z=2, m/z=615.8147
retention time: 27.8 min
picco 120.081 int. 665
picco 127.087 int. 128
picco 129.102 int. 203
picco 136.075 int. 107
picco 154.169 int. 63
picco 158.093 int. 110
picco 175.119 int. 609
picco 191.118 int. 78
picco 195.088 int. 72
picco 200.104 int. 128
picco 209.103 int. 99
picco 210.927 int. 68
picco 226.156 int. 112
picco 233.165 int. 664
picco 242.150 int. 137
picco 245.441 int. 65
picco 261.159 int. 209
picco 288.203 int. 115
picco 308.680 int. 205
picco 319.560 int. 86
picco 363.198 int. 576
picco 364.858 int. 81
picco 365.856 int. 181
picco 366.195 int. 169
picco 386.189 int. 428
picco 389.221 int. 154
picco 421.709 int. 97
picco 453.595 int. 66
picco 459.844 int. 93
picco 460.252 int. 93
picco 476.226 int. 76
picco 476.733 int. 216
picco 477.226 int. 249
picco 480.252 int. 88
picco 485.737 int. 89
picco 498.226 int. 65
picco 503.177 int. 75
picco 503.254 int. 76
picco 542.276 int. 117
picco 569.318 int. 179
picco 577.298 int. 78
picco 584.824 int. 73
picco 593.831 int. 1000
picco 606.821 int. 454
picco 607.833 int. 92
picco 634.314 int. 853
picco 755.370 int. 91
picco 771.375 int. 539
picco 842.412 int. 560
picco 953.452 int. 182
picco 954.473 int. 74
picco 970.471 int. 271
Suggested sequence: FLQAHGVDTSR - 99%
Modifications: none | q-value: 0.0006 | Source protein: ubiquitinyl hydrolase 1 (PTSG_09392, F2UMH7) | Protein positions: 1266-1276 | Observed mass: 1229.615 Da | Residues the ladder does not order: V7-D8, T9-S10
Ion assignments:
m/z 120.081: F immonium
m/z 158.093: y1-NH3+
m/z 175.119: y1+
m/z 195.088: int(HG)
m/z 200.104: int(QA)
m/z 209.103: int(AH)
m/z 233.165: a2+
m/z 242.150: int(LQ)
m/z 261.159: b2+
m/z 363.198: y3+
m/z 386.189: y7++
m/z 389.221: b3+
m/z 421.709: y8++
m/z 460.252: b4+
m/z 476.733: b9-NH3++
m/z 477.226: y9-NH3++
m/z 485.737: y9++
m/z 542.276: y10++
m/z 577.298: y5+
m/z 634.314: y6+
m/z 771.375: y7+
m/z 842.412: y8+
m/z 953.452: y9-NH3+
m/z 970.471: y9+

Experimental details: Protease used: trypsin.